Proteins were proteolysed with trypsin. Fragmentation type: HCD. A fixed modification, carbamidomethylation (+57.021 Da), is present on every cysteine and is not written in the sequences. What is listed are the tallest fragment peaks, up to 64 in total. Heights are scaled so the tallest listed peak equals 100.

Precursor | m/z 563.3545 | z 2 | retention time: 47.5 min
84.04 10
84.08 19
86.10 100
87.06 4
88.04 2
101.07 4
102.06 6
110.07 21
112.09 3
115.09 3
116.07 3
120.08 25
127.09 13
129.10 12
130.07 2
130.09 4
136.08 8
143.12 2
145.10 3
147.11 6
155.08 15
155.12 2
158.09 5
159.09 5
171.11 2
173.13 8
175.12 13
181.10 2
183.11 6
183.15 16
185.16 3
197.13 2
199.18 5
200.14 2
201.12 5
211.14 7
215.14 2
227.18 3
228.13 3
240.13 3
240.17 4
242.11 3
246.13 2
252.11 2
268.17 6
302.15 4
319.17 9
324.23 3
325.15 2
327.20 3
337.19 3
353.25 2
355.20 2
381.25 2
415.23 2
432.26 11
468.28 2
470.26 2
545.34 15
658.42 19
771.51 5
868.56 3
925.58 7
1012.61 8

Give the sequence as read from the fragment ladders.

Precursor neutral mass is 1124.694 Da (m/z 563.3545, charge state 2+).

y series, C-terminal residue first, counted from water plus a proton (19.018):
y1 175.12: +156.10 = R
y3 319.17: +144.05 = possibly G + S
y4 432.26: +113.09 = L/I
y5 545.34: +113.08 = L/I
y6 658.42: +113.08 = L/I
y7 771.51: +113.09 = L/I
y8 868.56: +97.05 = P
y9 925.58: +57.02 = G
y10 1012.61: +87.03 = S
Intact peptide (MH+) less the final y ion: 113.09 = L/I

b series, read from the N-terminus, starting from a proton (1.007):
b2 201.12: +200.11 = possibly L/I + S, or T + V
b4 355.20: +154.08 = possibly G + P
b5 468.28: +113.08 = L/I

Putting the steps together: LSGPLLLL(144.05 Da)R. This is not a full sequence. Any L could be I.

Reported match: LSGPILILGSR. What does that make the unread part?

Gap 144.05 -> GS (144.053)
Peptide mass: 1124.692 Da (calculated).

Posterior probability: 99%
Annotation:
  86.10 immonium L/I
  112.09 immonium R-NH3
  127.09 internal-GP-CO
  143.12 internal-LG-CO
  155.08 internal-GP
  158.09 y1-NH3
  171.11 internal-LG
  173.13 a2
  175.12 y1
  183.11 b2-H2O
  183.15 internal-PI-CO
  199.18 internal-IL-CO
  201.12 b2
  211.14 internal-PI
  227.18 internal-IL
  240.13 b3-H2O
  242.11 internal-SGP
  268.17 internal-GPI
  302.15 y3-NH3
  319.17 y3
  324.23 internal-PIL
  327.20 a4
  337.19 b4-H2O
  355.20 b4
  381.25 internal-GPIL
  415.23 y4-NH3
  432.26 y4
  468.28 b5
  545.34 y5
  658.42 y6
  771.51 y7
  868.56 y8
  925.58 y9
  1012.61 y10